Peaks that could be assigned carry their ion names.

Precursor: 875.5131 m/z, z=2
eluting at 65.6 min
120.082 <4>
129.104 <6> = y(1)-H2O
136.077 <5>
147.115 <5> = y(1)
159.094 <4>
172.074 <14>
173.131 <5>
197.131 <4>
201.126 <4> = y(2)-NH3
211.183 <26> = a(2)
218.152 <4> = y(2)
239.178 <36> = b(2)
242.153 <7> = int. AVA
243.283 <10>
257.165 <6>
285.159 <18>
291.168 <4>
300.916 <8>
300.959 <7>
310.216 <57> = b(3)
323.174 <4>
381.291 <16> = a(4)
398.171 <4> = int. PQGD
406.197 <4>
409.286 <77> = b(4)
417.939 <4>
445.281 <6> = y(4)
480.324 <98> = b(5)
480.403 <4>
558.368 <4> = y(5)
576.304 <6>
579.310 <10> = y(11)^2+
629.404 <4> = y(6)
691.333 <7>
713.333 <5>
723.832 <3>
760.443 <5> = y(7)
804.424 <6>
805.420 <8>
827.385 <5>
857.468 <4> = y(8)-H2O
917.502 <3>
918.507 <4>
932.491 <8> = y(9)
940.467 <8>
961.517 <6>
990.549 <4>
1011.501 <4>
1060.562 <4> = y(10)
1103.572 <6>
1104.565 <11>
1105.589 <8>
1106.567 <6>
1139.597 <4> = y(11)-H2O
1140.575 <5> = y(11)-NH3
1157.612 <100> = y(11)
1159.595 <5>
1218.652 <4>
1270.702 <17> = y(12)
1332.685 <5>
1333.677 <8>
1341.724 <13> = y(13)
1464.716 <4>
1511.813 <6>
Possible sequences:
- (+26.02)-LVAVALPQGDMALNIAK (highly likely)
Modified residues: an acetaldehyde adduct on the N-terminus; Mass error: +14.7 ppm; Intensity explained: 69%; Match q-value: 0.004; Residues whose order the peaks leave open: L1-V2, G9-D10, N14-I15

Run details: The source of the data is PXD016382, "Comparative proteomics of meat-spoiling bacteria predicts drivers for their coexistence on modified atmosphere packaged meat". Conditions of this sample: material: bacterial cells; medium: meat simulation medium; time: exponential growth phase. Cleavage enzyme: trypsin. Mass spectrometer: Q Exactive HF-X. Fragmentation method: HCD.